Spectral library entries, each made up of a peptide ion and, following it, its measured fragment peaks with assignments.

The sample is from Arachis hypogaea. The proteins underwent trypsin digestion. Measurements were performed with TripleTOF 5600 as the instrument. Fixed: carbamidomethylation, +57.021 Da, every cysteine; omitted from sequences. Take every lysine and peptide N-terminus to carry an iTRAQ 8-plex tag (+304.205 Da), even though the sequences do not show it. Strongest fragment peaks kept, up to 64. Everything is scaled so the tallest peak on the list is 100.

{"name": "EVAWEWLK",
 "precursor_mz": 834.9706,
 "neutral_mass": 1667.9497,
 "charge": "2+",
 "productMz": [136.075, 141.096, 143.103, 145.106, 147.109, 159.092, 163.101, 175.119, 198.077, 201.184, 203.186, 219.186, 219.196, 221.194, 255.085, 297.146, 305.214, 346.190, 406.258, 418.304, 434.247, 434.273, 451.316, 505.322, 533.315, 533.338, 546.291, 564.400, 576.362, 604.338, 604.369, 750.458, 750.480, 774.457, 790.429, 790.457, 825.968, 879.486, 879.540, 919.456, 919.477, 919.503, 919.523, 932.499, 1065.584, 1065.615, 1105.549, 1105.611, 1106.575, 1136.634, 1187.588, 1187.628, 1218.643, 1235.667, 1235.718, 1364.705, 1364.736, 1364.765, 1364.797, 1365.760, 1373.692, 1450.765, 1668.942, 1670.885],
 "ab": [2, 2, 4, 5, 2, 4, 2, 2, 9, 12, 3, 5, 8, 2, 2, 4, 3, 2, 2, 2, 16, 3, 14, 2, 7, 4, 2, 5, 2, 4, 7, 2, 4, 2, 4, 2, 2, 2, 2, 3, 8, 2, 2, 2, 3, 2, 3, 2, 2, 3, 2, 2, 3, 3, 2, 7, 3, 2, 3, 6, 2, 4, 100, 3],
 "annotation": ["", "", "", "", "", "immonium W", "", "", "", "", "", "", "", "", "", "", "intact tag", "", "a1", "", "b1", "", "y1", "a2", "b2", "", "", "y2", "a3", "", "b3", "", "y3", "", "b4", "", "precursor-H2O++", "", "y4", "", "b5", "", "", "", "", "y5", "b6", "", "", "y6", "", "", "b7", "", "y7", "", "", "", "", "", "", "", "precursor", ""]}
Conf.: 99%

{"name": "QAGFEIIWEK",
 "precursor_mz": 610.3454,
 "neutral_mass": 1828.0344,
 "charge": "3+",
 "productMz": [110.071, 130.067, 136.076, 141.101, 143.100, 145.107, 147.113, 159.098, 163.112, 170.063, 187.077, 201.182, 205.193, 215.127, 219.189, 255.090, 286.125, 305.206, 316.160, 371.194, 417.175, 419.237, 433.255, 433.288, 434.259, 451.310, 452.331, 461.294, 504.304, 510.243, 543.318, 561.321, 562.310, 562.353, 580.358, 680.404, 708.401, 717.416, 750.391, 766.426, 766.459, 768.436, 810.437, 837.411, 837.438, 837.474, 838.418, 838.458, 852.533, 922.529, 950.525, 951.541, 972.502, 975.539, 1063.593, 1103.494, 1121.618, 1201.586, 1214.625, 1261.701, 1273.623, 1341.663],
 "ab": [50, 27, 28, 38, 29, 55, 40, 71, 33, 27, 29, 89, 36, 33, 61, 33, 28, 22, 33, 25, 22, 40, 28, 22, 33, 100, 31, 22, 44, 18, 18, 83, 18, 33, 83, 22, 44, 27, 18, 55, 22, 15, 22, 28, 68, 31, 34, 38, 22, 18, 83, 16, 16, 12, 33, 11, 11, 11, 12, 12, 11, 11],
 "annotation": ["", "", "", "", "", "", "", "", "", "", "", "", "", "", "", "", "", "", "", "", "", "", "", "", "", "y1", "", "", "b2", "", "b3-H2O", "b3", "", "y2-H2O", "y2", "", "b4", "", "", "y3", "", "", "", "", "b5", "", "", "", "", "", "b6", "", "", "", "b7", "", "", "", "", "", "", ""]}
Conf.: 99%

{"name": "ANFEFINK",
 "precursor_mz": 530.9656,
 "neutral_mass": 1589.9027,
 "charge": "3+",
 "productMz": [102.055, 103.056, 110.073, 136.077, 139.087, 141.095, 143.102, 145.107, 147.110, 149.118, 159.092, 159.104, 201.182, 203.185, 205.192, 219.195, 221.201, 223.199, 233.164, 277.119, 284.145, 305.207, 305.209, 305.222, 328.139, 328.151, 330.150, 348.249, 376.247, 420.230, 420.245, 433.266, 433.280, 445.275, 451.310, 451.334, 461.300, 462.286, 490.290, 538.349, 546.352, 548.331, 565.351, 565.377, 576.330, 609.347, 609.368, 637.356, 637.378, 678.437, 692.401, 692.430, 738.395, 738.422, 749.370, 766.398, 767.424, 788.470, 825.502, 885.447, 885.478, 913.448, 913.475, 956.462],
 "ab": [5, 5, 4, 4, 6, 9, 11, 14, 11, 5, 5, 4, 35, 13, 12, 18, 5, 7, 10, 8, 4, 17, 13, 6, 4, 4, 10, 5, 41, 4, 6, 9, 7, 4, 30, 7, 9, 8, 100, 5, 11, 8, 47, 18, 8, 13, 16, 53, 7, 12, 4, 6, 8, 9, 4, 93, 6, 8, 6, 6, 7, 11, 24, 4],
 "annotation": ["immonium E", "", "", "", "", "", "", "", "", "", "", "", "", "", "", "", "", "", "", "", "", "", "intact tag", "", "", "", "", "a1", "b1", "", "", "", "", "", "y1", "", "", "a2", "b2", "", "", "y2-NH3", "y2", "", "", "", "a3", "b3", "", "y3", "", "", "", "", "b4-NH3", "b4", "", "", "y4", "", "", "", "b5", ""]}
Conf.: 99%

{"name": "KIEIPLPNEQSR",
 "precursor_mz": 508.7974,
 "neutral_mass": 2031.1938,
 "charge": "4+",
 "productMz": [110.073, 141.095, 143.106, 145.104, 147.112, 153.109, 160.113, 163.116, 175.123, 183.147, 201.178, 201.191, 219.193, 221.195, 255.087, 259.095, 304.224, 305.205, 305.218, 322.238, 323.220, 341.146, 347.241, 365.675, 368.766, 369.261, 372.142, 390.212, 404.281, 433.311, 451.320, 489.816, 502.223, 518.344, 519.251, 523.296, 532.886, 546.377, 564.413, 595.394, 616.279, 632.408, 633.299, 633.324, 675.433, 713.326, 721.400, 730.317, 730.348, 730.375, 760.505, 761.438, 843.450, 850.599, 923.447, 940.479, 944.604, 959.534, 964.588, 979.631, 979.666, 1092.714],
 "ab": [13, 17, 24, 19, 15, 22, 15, 15, 30, 13, 22, 15, 21, 20, 13, 30, 13, 16, 27, 15, 13, 10, 9, 9, 11, 52, 9, 13, 11, 20, 26, 17, 9, 11, 24, 19, 9, 9, 9, 17, 18, 9, 17, 9, 13, 17, 11, 19, 100, 46, 6, 7, 9, 48, 12, 13, 4, 9, 4, 87, 41, 41],
 "annotation": ["", "", "", "", "", "", "", "", "", "", "", "", "", "", "", "", "", "", "", "", "", "int PNE", "", "y6++", "", "b1++", "", "y3", "", "", "", "", "y4-NH3", "", "y4", "", "", "", "", "b5++", "y5-NH3", "", "y5", "", "", "y6-NH3", "", "", "y6", "", "", "", "", "b2", "y8-NH3", "y8", "", "", "", "b3", "", "b4"]}
Conf.: 99%

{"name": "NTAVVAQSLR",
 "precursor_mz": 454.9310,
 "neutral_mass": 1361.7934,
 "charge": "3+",
 "productMz": [106.067, 110.072, 136.077, 138.037, 140.054, 143.105, 145.105, 147.111, 153.108, 156.118, 161.112, 163.102, 173.132, 175.122, 201.183, 203.179, 203.194, 219.190, 288.201, 305.208, 322.239, 323.223, 330.202, 362.233, 375.214, 375.246, 404.292, 419.247, 419.266, 434.253, 447.323, 451.308, 451.330, 472.204, 475.311, 492.310, 502.289, 503.301, 515.278, 519.304, 520.294, 547.302, 547.340, 563.339, 568.357, 573.339, 574.316, 574.342, 574.359, 588.389, 591.329, 591.348, 673.388, 673.408, 676.370, 684.352, 690.390, 690.426, 703.419, 709.375, 735.361, 772.430, 772.485, 1360.802],
 "ab": [26, 33, 45, 70, 29, 44, 33, 33, 56, 22, 29, 41, 38, 44, 93, 29, 22, 48, 25, 49, 22, 22, 29, 49, 22, 26, 16, 63, 22, 67, 20, 60, 22, 33, 34, 22, 59, 41, 18, 18, 100, 18, 24, 19, 18, 32, 59, 67, 30, 22, 63, 45, 70, 41, 40, 29, 33, 26, 24, 19, 19, 37, 70, 56],
 "annotation": ["", "", "", "", "", "", "", "", "", "", "", "", "", "y1", "", "", "", "", "y2", "", "", "", "", "", "", "y3", "", "", "b1", "", "", "", "", "", "", "a2", "b2-H2O", "y4", "", "", "", "", "", "a3", "", "b3-H2O", "b3-NH3", "y5", "", "", "", "b3", "b4-NH3", "y6", "", "", "", "b4", "", "", "", "", "y7", ""]}
Conf.: 99%